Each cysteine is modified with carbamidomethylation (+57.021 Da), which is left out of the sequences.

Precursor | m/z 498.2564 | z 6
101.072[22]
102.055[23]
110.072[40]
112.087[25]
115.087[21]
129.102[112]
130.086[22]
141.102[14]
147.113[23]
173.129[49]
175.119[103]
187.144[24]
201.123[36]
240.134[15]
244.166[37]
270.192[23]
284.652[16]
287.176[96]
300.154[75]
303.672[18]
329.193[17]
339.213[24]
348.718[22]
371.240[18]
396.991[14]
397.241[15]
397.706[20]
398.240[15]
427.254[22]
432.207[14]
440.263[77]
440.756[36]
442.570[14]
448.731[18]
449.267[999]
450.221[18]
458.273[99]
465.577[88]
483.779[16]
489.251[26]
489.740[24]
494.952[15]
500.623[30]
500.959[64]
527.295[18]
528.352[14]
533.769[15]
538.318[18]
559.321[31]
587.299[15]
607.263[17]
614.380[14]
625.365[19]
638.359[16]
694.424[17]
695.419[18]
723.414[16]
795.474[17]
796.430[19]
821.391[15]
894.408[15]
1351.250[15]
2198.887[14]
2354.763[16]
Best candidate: no reliable match

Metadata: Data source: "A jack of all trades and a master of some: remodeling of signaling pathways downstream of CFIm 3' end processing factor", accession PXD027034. Sampled organism(s): Homo sapiens. Sample conditions: material: cultured cells (cell line). The data come from Q Exactive HF.